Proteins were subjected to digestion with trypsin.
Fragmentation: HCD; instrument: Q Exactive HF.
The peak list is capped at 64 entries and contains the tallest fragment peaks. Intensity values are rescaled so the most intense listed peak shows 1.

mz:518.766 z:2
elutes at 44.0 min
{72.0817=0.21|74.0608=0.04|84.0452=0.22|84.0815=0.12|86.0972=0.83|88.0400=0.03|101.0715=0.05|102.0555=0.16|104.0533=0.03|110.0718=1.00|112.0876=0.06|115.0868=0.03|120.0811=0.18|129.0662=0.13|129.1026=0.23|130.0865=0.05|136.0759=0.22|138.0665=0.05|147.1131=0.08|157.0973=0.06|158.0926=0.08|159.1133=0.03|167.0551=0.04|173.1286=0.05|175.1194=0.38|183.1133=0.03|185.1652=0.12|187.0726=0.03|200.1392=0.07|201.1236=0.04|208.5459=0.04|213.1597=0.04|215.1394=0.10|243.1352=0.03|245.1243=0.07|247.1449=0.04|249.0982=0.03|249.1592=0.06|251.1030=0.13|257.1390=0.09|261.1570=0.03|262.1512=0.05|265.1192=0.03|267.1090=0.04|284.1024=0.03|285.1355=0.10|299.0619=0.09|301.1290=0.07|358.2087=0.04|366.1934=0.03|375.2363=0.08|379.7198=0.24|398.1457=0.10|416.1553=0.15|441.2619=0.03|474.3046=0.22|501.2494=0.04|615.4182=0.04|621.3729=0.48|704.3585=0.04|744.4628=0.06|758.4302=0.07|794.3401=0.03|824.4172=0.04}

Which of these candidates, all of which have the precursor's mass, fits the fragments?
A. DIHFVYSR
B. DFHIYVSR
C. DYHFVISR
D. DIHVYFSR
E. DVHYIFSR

The answer is C.

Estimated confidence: very high, 99%
Ions assigned:
y1 +R 175.1194
y2 +S 262.1512
y3 +I 375.2363
y4 +V 474.3046
y5 +F 621.3729
y6 +H 758.4302
y6++ 379.7198
b3 +DYH 416.1553
y1-NH3 158.0926
y2-NH3 245.1243
y3-NH3 358.2087
b3-H2O 398.1457
a1 88.0400
a2 251.1030
internal-IS-CO 173.1286
internal-IS-H2O 183.1133
internal-VI-CO 185.1652
internal-IS 201.1236
internal-VI 213.1597
internal-FV 247.1449
internal-HF-CO 257.1390
internal-HF 285.1355
internal-YH 301.1290
imm. V 72.0817
imm. L/I 86.0972
imm. H 110.0718
imm. R-NH3 112.0876
imm. F 120.0811
imm. Y 136.0759